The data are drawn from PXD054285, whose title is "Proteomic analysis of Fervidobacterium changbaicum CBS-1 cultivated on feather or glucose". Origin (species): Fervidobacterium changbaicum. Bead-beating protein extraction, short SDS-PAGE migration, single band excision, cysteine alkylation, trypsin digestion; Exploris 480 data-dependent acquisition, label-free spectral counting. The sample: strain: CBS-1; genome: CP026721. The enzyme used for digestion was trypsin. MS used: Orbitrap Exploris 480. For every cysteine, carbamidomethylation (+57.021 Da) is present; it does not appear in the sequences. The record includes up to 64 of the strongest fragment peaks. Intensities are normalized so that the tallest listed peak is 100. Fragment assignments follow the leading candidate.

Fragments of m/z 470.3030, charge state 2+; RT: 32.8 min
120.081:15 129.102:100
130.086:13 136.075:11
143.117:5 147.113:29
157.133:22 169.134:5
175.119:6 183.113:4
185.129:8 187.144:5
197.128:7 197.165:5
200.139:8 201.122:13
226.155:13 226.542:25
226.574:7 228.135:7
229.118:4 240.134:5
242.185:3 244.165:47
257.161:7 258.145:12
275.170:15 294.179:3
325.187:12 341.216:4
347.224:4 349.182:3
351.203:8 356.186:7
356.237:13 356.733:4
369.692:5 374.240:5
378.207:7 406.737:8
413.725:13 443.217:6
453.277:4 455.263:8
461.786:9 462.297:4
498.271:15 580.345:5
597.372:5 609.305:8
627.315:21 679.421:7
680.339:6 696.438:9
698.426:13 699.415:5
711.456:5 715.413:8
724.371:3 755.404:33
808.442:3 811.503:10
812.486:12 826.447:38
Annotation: {"147.113": "y1 +K", "244.165": "y2 +P", "698.426": "y6", "811.503": "y7 +L", "242.185": "b2 +KL", "597.372": "b5 +NLQ", "696.438": "b6 +V", "129.102": "y1-H2O", "130.086": "y1-NH3", "226.155": "b4-H2O++", "580.345": "b5-NH3", "679.421": "b6-NH3", "461.786": "parent-NH3++", "325.187": "internal QVP", "341.216": "internal LNL", "455.263": "internal NLQV"}
Leading candidate: KLNLQVPK
Confidence: confident
PTMs: none
Calculated monoisotopic mass: 938.5913 Da
Bond coverage: 5 of 7
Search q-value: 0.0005
Organism: Fervidobacterium changbaicum
Order taken from the database: N3-Q5
Probable co-eluting peptide: IAKEFGFK [z=2] - b2 185.129, y2 294.179, y3 351.203, y4 498.271, y5 627.315, y6 755.404, y7 826.447